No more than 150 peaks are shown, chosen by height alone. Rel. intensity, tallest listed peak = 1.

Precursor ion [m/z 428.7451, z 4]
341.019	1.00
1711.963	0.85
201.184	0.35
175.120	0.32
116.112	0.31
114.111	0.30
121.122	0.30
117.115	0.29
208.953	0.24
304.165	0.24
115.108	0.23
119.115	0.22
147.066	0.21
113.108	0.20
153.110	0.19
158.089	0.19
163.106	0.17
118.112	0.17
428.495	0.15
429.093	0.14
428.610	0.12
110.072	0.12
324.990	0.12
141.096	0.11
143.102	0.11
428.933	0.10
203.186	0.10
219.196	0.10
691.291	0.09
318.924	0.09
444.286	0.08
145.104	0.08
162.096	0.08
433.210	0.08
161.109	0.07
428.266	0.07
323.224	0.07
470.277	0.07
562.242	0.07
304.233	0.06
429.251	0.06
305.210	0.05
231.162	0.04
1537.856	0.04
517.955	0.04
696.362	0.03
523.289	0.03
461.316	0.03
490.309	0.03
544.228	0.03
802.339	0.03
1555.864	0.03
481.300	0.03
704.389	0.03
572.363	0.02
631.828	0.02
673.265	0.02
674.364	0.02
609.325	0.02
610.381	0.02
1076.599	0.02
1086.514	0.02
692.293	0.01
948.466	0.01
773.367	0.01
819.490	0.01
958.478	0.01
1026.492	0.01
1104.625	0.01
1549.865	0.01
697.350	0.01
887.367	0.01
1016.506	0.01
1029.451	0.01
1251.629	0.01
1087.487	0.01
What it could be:
  (+304.21)-RK(+304.21)QEEEER [99%]
Mods: an iTRAQ 8-plex tag on the N-terminus and an iTRAQ 8-plex tag on K2
Molecular formula: C57[13C]14H122N22[15N]2O24
Precursor mass error: +2.3 ppm
Residues whose order the peaks leave open: K2-Q3
Interpreted peaks:
- 175.120: y1+
- 304.165: y2+
- 433.210: y3+
- 562.242: y4+
- 691.291: y5+
- 461.316: b1+
- 231.162: b1++
- 470.277: b6+++
- 1537.856: b7+
- 802.339: y6-NH3+
- 1711.963: prec+
- 113.108: tag reporter
- 114.111: tag reporter
- 115.108: tag reporter
- 116.112: tag reporter
- 117.115: tag reporter
- 118.112: tag reporter
- 119.115: tag reporter
- 121.122: tag reporter
- 692.293: y5+ 13C

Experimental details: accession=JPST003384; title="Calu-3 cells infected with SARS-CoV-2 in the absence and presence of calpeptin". The sample is from Homo sapiens. Sample details: strain: Calu-3; material: cells. Enzyme: trypsin. The mass spectrometer was TripleTOF 5600.